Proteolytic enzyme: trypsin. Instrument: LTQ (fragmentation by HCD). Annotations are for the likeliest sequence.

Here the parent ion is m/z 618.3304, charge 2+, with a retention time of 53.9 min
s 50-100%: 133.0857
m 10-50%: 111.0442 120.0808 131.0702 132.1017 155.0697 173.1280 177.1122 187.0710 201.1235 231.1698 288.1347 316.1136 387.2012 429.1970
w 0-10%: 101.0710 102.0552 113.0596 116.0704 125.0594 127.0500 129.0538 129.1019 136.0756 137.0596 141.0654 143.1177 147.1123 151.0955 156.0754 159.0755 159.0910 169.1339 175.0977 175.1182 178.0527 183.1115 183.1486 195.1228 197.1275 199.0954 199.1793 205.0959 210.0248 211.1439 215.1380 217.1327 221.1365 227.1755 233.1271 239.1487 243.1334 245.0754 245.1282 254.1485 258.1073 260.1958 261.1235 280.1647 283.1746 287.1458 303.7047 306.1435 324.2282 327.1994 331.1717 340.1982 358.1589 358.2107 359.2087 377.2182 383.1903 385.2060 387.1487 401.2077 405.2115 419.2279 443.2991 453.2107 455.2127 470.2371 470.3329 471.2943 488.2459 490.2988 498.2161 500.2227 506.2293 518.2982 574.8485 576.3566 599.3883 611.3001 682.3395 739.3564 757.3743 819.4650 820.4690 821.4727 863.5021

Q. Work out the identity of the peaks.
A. immonium E = 102.0552, immonium F = 120.0808, y1 = 132.1017, a2 = 159.0755, b2 = 187.0710, y2 = 231.1698, internal-GFT-H2O = 288.1347, internal-GFT = 306.1435, b3 = 316.1136, internal-DEL = 358.1589, internal-SLGF = 405.2115, internal-LGFT = 419.2279, b4 = 429.1970, y5-H2O = 518.2982, b7-H2O = 682.3395, b8-H2O = 739.3564, b8 = 757.3743

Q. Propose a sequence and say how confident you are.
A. ADELASLGFTVL [99%]